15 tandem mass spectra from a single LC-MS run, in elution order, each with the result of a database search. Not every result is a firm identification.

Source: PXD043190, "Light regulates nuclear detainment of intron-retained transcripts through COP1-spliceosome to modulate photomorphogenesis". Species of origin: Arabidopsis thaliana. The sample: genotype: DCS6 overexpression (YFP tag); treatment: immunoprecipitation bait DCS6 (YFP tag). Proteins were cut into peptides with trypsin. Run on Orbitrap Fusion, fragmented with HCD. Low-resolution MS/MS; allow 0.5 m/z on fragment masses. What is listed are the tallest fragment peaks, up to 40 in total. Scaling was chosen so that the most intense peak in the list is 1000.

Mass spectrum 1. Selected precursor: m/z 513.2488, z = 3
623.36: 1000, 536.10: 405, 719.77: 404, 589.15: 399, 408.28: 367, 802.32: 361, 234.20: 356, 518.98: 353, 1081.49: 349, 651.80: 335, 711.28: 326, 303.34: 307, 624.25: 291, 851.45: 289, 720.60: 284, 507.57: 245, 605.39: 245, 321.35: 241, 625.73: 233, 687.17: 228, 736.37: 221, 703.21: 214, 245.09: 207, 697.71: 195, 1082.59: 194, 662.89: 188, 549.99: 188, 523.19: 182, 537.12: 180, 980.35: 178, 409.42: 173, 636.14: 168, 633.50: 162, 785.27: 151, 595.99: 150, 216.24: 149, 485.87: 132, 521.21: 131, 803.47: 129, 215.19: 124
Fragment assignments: 234.20: y2 +SK, 408.28: y4 +SS, 536.10: y5 +Q, 623.36: y6 +S, 736.37: y7 +L, 851.45: y8 +D, 980.35: y9 +E, 1081.49: y10 +T, 662.89: y12(2+) +DK, 719.77: y13(2+) +N, 802.32: b7, 216.24: y2-18, 605.39: y11(2+) or y6-18, 507.57: prec-18(3+), 537.12: y5 M+1, 624.25: y6 M+1, 803.47: b7 M+1, 1082.59: y10 M+1
First choice: VNDKTEDLSQSSSK [very strong]
Calculated mass: 1536.7267 Da | Specificity: one end was not made by the enzyme

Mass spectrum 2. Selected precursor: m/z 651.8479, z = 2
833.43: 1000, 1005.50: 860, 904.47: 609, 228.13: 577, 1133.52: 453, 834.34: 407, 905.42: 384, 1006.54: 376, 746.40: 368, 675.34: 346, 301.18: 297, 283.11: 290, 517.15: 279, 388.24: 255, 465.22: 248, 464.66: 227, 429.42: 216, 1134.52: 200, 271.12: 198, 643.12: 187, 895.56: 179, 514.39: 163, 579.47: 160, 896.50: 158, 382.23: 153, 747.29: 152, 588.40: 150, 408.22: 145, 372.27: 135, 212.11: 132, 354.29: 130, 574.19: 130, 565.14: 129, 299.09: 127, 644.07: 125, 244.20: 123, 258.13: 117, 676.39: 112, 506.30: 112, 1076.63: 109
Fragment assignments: 895.56: y9, 517.15: y10(2+) +H, 574.19: y12(2+) +GG, 271.12: b4, 408.22: b5 +H, 465.22: b6 +G, 514.39: b12(2+), 258.13: y2-18, 429.42: b10(2+) or y4-17, 643.12: prec-18(2+)
First choice: GVGGHGAALHAVEK [very strong]
Calculated mass: 1301.6840 Da | Specificity: one end was not made by the enzyme

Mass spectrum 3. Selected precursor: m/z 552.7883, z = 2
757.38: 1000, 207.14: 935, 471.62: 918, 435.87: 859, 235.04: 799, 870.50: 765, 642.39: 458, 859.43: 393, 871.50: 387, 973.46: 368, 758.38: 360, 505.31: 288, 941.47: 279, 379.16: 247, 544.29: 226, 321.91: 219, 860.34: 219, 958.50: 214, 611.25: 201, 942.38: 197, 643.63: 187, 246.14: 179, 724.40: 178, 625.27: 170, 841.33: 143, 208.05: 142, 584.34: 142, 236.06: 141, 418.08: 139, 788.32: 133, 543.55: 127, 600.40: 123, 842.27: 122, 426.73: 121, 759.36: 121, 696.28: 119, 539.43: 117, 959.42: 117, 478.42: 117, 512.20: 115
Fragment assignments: 246.14: y2 +VK, 505.31: y5 +STA, 642.39: y6 +H, 321.91: y6(2+), 757.38: y7 +D, 379.16: y7(2+), 870.50: y8 +I, 435.87: y8(2+), 941.47: y9 +A, 471.62: y9(2+), 235.04: b2 +YA, 600.40: b5 +IDH, 788.32: b7 +ST, 859.43: b8 +A, 958.50: b9 +V, 841.33: b8-18, 207.14: a2, 758.38: y7 M+1, 860.34: b8 M+1, 871.50: y8 M+1, 942.38: y9 M+1, 959.42: b9 M+1
First choice: YAIDHSTAVK [very strong]
Calculated mass: 1103.5611 Da | Specificity: one end was not made by the enzyme

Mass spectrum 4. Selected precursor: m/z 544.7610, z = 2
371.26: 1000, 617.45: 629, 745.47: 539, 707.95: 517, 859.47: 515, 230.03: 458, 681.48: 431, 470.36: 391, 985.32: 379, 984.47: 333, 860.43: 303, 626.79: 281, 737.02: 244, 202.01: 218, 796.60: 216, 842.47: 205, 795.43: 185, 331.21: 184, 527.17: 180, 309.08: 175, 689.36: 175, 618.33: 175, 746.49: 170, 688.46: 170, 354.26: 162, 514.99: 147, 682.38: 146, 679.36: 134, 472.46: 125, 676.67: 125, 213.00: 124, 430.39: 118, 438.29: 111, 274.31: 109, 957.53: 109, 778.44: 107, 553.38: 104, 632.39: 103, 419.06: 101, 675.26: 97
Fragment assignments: 274.31: y2 +VR, 371.26: y3 +P, 470.36: y4 +V, 617.45: y5 +M(ox), 688.46: y6 +A, 745.47: y7 +G, 859.47: y8 +N, 430.39: y8(2+), 230.03: b2 +ND, 354.26: y3-17, 842.47: y8-17, 957.53: y9-17, 202.01: a2, 618.33: y5 M+1, 746.49: y7 M+1, 860.43: y8 M+1
First choice: NDNGAM(ox)VPVR [very strong]
Calculated mass: 1087.5080 Da | Specificity: one end was not made by the enzyme

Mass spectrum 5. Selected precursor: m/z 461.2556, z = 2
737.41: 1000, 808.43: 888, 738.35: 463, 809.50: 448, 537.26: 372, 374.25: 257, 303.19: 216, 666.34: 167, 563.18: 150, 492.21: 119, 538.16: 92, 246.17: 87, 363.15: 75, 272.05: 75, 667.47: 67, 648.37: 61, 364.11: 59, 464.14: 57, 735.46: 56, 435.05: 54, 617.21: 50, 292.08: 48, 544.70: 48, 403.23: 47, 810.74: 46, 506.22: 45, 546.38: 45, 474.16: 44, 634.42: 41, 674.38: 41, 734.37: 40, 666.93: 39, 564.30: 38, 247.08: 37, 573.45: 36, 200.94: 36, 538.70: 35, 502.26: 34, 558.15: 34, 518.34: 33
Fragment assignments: 246.17: y2 +VK, 303.19: y3 +G, 374.25: y4 +A, 537.26: y5 +Y, 666.34: y6 +E, 737.41: y7 +A, 808.43: y8 +A, 538.16: y5 M+1, 738.35: y7 M+1, 809.50: y8 M+1
First choice: IAAEYAGVK [very strong]
Calculated mass: 920.4967 Da | Specificity: one end was not made by the enzyme

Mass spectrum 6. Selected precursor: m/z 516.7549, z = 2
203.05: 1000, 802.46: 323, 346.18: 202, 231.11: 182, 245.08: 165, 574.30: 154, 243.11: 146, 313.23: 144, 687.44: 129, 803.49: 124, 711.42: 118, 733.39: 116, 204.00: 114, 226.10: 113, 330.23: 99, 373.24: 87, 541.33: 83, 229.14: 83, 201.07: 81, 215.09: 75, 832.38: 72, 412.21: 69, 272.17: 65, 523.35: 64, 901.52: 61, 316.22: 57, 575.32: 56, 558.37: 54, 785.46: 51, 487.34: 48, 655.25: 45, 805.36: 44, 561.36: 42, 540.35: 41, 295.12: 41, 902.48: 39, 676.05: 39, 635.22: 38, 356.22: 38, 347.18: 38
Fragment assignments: 245.08: y2 +PE, 373.24: y3 +K, 487.34: y4 +N, 574.30: y5 +S, 687.44: y6 +L, 802.46: y7 +D, 901.52: y8 +V, 231.11: b2 +MV, 346.18: b3 +D, 356.22: y3-17, 785.46: y7-17, 203.05: a2, 575.32: y5 M+1, 803.49: y7 M+1, 902.48: y8 M+1
First choice: MVDLSNKPE [very strong]
Calculated mass: 1031.4957 Da | Specificity: one end was not made by the enzyme

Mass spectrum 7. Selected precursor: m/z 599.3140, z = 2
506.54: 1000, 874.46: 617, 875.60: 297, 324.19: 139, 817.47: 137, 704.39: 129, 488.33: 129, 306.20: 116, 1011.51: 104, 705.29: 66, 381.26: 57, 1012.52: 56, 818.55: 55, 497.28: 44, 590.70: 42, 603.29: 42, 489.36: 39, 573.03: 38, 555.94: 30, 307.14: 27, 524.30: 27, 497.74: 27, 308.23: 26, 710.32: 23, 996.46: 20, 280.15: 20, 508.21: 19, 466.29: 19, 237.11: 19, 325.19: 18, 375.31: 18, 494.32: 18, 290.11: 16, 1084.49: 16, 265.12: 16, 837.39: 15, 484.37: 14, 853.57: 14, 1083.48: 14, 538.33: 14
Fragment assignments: 488.33: y4, 603.29: y5 +D, 704.39: y6 +T, 817.47: y7 +L, 874.46: y8 +G, 1011.51: y9 +H, 506.54: y9(2+), 555.94: y10(2+) +V, 324.19: b3 +SVH, 381.26: b4 +G, 494.32: b5 +L, 710.32: b7 +TD, 497.28: y9-18(2+), 306.20: b3-18, 489.36: y4 M+1, 705.29: y6 M+1, 818.55: y7 M+1, 875.60: y8 M+1, 1012.52: y9 M+1
First choice: SVHGLTDIAER [very strong]
Calculated mass: 1196.6149 Da | Specificity: one end was not made by the enzyme

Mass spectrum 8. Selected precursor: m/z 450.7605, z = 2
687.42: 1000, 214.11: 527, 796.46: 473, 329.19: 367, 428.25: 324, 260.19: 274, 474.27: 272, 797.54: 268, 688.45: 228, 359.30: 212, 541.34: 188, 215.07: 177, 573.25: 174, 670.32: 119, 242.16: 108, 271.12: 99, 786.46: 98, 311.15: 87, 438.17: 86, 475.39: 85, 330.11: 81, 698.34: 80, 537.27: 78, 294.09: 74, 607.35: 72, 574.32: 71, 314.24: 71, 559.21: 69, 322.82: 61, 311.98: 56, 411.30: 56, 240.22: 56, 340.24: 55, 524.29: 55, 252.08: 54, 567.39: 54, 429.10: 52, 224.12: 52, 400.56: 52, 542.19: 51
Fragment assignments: 260.19: y2 +LK, 359.30: y3 +V, 474.27: y4 +D, 573.25: y5 +V, 687.42: y6 +N, 786.46: y7 +V, 214.11: b2 +NV, 242.16: y2-18, 670.32: y6-17, 311.15: b3-17, 524.29: b5-18, 475.39: y4 M+1, 574.32: y5 M+1, 688.45: y6 M+1
First choice: NVNVDVLK [very strong]
Calculated mass: 899.5076 Da | Specificity: one end was not made by the enzyme

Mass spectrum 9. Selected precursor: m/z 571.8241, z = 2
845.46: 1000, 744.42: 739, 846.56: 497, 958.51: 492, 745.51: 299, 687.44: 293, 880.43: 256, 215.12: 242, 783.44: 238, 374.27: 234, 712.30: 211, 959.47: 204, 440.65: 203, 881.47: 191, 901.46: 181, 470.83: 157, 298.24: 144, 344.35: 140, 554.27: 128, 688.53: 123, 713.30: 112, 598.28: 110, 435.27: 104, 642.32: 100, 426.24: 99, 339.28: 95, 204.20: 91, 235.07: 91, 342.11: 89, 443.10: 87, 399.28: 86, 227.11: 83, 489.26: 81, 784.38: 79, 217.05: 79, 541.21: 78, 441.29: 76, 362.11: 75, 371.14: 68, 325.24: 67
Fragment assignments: 204.20: y2 +GK, 374.27: y4 +GI, 489.26: y5 +D, 687.44: y7 +PT, 344.35: y7(2+), 744.42: y8 +G, 845.46: y9 +T, 958.51: y10 +I, 298.24: b3 +AII, 399.28: b4 +T, 688.53: y7 M+1, 745.51: y8 M+1, 846.56: y9 M+1, 959.47: y10 M+1
First choice: AIITGPTDGIGK [very strong]
Calculated mass: 1141.6343 Da | Specificity: one end was not made by the enzyme

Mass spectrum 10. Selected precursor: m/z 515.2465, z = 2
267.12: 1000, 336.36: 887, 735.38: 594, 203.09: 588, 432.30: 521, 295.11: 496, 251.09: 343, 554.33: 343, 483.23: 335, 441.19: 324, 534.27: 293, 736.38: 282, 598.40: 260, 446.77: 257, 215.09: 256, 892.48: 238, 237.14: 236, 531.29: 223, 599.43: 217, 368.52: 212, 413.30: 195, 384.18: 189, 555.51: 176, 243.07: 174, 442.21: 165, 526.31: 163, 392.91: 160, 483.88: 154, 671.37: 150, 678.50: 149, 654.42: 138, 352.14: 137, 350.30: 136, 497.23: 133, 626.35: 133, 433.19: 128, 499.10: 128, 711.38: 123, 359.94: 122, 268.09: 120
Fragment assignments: 432.30: y3 +HLY, 531.29: y4 +V, 678.50: y5 +F, 735.38: y6 +G, 352.14: b3 +M(ox)FG, 499.10: b4 +F, 598.40: b5 +V, 267.12: a2, 295.11: b2 or y2, 368.52: y6(2+) or b6(2+), 433.19: y3 M+1, 736.38: y6 M+1
First choice: M(ox)FGFVHLY [very strong]
Calculated mass: 1028.4790 Da | Specificity: one end was not made by the enzyme

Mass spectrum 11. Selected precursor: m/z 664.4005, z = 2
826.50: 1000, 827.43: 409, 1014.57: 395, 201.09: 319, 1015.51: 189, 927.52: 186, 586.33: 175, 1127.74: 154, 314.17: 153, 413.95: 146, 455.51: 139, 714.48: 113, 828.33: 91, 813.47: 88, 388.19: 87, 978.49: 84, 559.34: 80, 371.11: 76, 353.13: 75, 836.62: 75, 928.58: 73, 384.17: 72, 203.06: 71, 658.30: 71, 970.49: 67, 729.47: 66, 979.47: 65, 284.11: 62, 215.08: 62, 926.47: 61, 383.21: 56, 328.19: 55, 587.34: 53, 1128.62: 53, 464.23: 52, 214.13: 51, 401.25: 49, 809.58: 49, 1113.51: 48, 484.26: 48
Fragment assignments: 559.34: y5, 658.30: y6 +V, 729.47: y7 +A, 826.50: y8 +P, 413.95: y8(2+), 464.23: y9(2+) +T, 1014.57: y10 +S, 1127.74: y11 +L, 201.09: b2 +SL, 314.17: b3 +L, 809.58: y8-17, 455.51: y9-18(2+), 484.26: b5-18, 927.52: y9 or b10, 827.43: y8 M+1, 1015.51: y10 M+1, 1128.62: y11 M+1
First choice: SLLSTPAVSAIIR [very strong]
Calculated mass: 1326.7871 Da | Specificity: one end was not made by the enzyme

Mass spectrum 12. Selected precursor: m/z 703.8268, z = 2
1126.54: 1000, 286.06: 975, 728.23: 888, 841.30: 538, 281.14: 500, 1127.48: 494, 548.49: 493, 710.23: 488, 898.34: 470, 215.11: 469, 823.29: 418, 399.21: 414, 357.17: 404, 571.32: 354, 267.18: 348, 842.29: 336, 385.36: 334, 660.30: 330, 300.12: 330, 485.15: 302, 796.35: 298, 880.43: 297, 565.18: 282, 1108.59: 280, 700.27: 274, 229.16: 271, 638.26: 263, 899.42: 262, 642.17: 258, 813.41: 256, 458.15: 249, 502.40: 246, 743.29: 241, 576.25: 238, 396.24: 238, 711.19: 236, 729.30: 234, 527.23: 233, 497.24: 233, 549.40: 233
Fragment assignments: 281.14: y2 +VY, 396.24: y3 +D, 485.15: b4, 728.23: b7 +GGE, 841.30: b8 +I, 898.34: b9 +G, 1126.54: b11 +LD, 710.23: b7-18, 823.29: b8-18, 880.43: b9-18, 1108.59: b11-18, 700.27: a7, 711.19: b7-18 M+1, 729.30: b7 M+1, 842.29: b8 M+1, 899.42: b9 M+1, 1127.48: b11 M+1
First choice: YGYTGGEIGLDVY [very strong]
Calculated mass: 1405.6402 Da | Specificity: one end was not made by the enzyme

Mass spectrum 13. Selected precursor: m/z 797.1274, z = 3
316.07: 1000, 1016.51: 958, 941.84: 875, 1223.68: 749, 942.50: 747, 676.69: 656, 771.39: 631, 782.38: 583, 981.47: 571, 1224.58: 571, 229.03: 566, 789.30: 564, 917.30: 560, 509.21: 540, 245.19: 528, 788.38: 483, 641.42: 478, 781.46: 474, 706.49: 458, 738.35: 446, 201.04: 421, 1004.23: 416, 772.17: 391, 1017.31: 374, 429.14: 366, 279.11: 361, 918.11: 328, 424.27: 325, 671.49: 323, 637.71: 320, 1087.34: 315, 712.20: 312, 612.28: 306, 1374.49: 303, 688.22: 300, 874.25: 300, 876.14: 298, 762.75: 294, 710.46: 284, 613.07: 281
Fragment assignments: 771.39: y7, 1223.68: y12, 612.28: y12(2+), 676.69: y13(2+) +K, 781.46: y15(2+) +PL, 316.07: b3 +DEA, 429.14: b4 +L, 279.11: y5(2+) or b5(2+), 917.30: y18(2+) or b18(2+), 1224.58: y12 M+1
First choice: DEALQSALPLKPGAQVTLPVTLK [strong]
Calculated mass: 2388.3628 Da | Specificity: one end was not made by the enzyme

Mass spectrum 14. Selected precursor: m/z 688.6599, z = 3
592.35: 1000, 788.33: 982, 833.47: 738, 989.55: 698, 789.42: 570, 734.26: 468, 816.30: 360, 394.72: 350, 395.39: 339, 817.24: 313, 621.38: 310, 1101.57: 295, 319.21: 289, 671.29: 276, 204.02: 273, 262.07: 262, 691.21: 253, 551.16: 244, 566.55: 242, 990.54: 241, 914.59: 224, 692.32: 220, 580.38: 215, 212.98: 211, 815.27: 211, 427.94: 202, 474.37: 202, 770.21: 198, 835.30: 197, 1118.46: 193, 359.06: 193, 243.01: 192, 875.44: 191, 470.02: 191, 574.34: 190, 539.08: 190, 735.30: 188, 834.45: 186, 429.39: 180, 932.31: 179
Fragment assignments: 204.02: y2 +GK, 319.21: y3 +N(deam), 592.35: y6 +GTD, 691.21: y7 +V, 788.33: y8 +P, 394.72: y8(2+), 875.44: y9 +S, 932.31: y10 +G, 989.55: y11 +G, 1118.46: y12 +E, 262.07: b2 +M(ox)N, 621.38: b5 +MLD, 734.26: b6 +L, 833.47: b7 +V, 816.30: b16(2+), 574.34: y6-18, 735.30: b6 M+1, 789.42: y8 M+1, 834.45: b7 M+1, 990.54: y11 M+1
First choice: M(ox)NMLDLVLEGGSPVGTDN(deam)GK [moderate]; MNM(ox)LDLVLEGGSPVGTDN(deam)GK [very weak]
Localization is not certain.

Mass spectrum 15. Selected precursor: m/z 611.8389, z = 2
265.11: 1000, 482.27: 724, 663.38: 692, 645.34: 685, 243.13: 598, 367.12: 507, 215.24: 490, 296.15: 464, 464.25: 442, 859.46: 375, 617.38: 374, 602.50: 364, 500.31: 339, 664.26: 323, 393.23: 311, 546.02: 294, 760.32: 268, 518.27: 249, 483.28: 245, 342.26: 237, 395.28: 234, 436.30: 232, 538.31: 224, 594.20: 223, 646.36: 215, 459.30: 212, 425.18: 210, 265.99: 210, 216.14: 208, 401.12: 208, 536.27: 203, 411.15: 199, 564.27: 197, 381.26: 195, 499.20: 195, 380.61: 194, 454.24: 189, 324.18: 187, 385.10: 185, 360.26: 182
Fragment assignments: 265.11: y2 +VF, 243.13: b2 +EI, 342.26: b3 +V, 500.31: b5 +SA, 663.38: b6 +Y, 760.32: b7 +P, 859.46: b8 +V, 324.18: b3-18, 411.15: b4-18, 482.27: b5-18, 645.34: b6-18, 215.24: a2, 602.50: prec-18(2+), 483.28: b5-18 M+1, 646.36: b6-18 M+1, 664.26: b6 M+1
First choice: EIVSAYPVVVF [very strong]
Calculated mass: 1221.6645 Da | Specificity: one end was not made by the enzyme